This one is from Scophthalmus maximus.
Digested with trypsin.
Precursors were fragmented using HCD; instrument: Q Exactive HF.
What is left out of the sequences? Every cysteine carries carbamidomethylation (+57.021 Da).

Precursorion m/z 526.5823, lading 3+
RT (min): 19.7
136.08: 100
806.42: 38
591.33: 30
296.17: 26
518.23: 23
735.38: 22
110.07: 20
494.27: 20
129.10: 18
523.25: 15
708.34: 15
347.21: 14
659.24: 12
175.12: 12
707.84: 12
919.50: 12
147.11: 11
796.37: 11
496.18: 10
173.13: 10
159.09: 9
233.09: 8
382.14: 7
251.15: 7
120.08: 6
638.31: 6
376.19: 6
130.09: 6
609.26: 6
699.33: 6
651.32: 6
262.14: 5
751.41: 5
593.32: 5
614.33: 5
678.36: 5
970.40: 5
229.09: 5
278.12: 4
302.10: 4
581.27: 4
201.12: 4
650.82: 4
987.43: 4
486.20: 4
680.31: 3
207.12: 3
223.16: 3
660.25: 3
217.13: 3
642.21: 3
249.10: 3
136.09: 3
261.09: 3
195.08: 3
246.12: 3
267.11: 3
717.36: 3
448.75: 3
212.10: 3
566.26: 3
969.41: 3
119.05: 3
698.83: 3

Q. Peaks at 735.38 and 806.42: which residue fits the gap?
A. The spacing of 71.04 matches alanine (A), whose residue mass is 71.04.

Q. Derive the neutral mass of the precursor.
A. 1576.725 Da, where the mass equals 3 times (m/z − 1.00728).

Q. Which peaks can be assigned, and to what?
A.
- 110.07: immonium H
- 120.08: immonium F
- 136.08: immonium Y
- 175.12: y1
- 223.16: int. HI-CO
- 249.10: int. EH-H2O
- 251.15: int. HI
- 261.09: b2-NH3
- 267.11: int. EH
- 278.12: b2
- 296.17: y5++
- 347.21: y3
- 382.14: int. DEH
- 494.27: y4
- 496.18: int. NDEH
- 591.33: y5
- 642.21: b5-NH3
- 650.82: y12++
- 651.32: y12++ isotope
- 659.24: b5
- 678.36: y6
- 698.83: y13-H2O++
- 699.33: y13-NH3++
- 707.84: y13++
- 708.34: y13++ isotope
- 735.38: y7
- 806.42: y8
- 919.50: y9
- 969.41: b9-H2O
- 970.40: b9-NH3
- 987.43: b9

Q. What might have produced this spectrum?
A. YNDEHIAGSPFTAR (almost certain)

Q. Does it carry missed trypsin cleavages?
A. Zero.